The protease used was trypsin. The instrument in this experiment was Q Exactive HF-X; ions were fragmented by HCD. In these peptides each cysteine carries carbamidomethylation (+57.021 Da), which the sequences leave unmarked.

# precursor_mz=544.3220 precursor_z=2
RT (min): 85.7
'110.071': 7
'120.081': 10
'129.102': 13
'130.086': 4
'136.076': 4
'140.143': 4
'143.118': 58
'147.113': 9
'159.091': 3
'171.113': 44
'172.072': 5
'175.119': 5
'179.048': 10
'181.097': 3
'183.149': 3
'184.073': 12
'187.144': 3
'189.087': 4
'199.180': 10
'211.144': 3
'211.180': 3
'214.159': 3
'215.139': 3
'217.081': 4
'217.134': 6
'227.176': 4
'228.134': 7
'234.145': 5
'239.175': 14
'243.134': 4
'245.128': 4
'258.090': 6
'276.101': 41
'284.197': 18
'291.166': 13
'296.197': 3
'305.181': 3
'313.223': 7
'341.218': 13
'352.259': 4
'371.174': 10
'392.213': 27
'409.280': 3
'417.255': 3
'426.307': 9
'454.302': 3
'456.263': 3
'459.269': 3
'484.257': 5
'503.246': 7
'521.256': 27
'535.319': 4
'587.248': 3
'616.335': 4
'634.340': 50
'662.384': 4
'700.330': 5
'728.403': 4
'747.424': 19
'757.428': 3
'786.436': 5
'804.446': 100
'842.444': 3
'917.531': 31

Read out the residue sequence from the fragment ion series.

The precursor's neutral mass is 1086.629 Da, given m/z 544.3220 and charge 2+.

Series: y; read from: C-terminus; start: water plus a proton (19.018):
y1 147.113: +128.095 = K
y2 234.145: +87.032 = S
y3 291.166: +57.021 = G
y4 392.213: +101.047 = T
y5 521.256: +129.043 = E
y6 634.340: +113.084 = L/I
y7 747.424: +113.084 = L/I
y8 804.446: +57.022 = G
y9 917.531: +113.085 = L/I
The gap from the last y ion to the whole peptide (MH+) is 170.11, which corresponds to maybe A + V, or G + L/I; order not shown

Beginning at a proton (1.007), read the b ions from the N-terminus:
b2 171.113: +170.106 = maybe A + V, or G + L/I; order not shown
b3 284.197: +113.084 = L/I
b4 341.218: +57.021 = G
b5 454.302: +113.084 = L/I

That gives <170.106>LGLLETGSK; these steps do not settle the rest. L is written for L/I.

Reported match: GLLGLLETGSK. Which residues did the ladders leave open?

GL weighs 170.106, for the gap of 170.106.
The whole peptide comes to 1086.628 Da, against 1086.629 measured.

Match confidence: near certain
Labelled peaks: 147.113 is y1+, 234.145 is y2+, 291.166 is y3+, 392.213 is y4+, 521.256 is y5+, 634.340 is y6+, 747.424 is y7+, 804.446 is y8+, 917.531 is y9+, 459.269 is y9++, 171.113 is b2+, 284.197 is b3+, 341.218 is b4+, 454.302 is b5+, 129.102 is y1-H2O+, 130.086 is y1-NH3+, 503.246 is y5-H2O+, 616.335 is y6-H2O+, 786.436 is y8-H2O+, 143.118 is a2+, 313.223 is a4+, 426.307 is a5+, 535.319 is prec-H2O++, 199.180 is LL-CO internal, 215.139 is LE-CO internal, 227.176 is LL internal, 243.134 is LE internal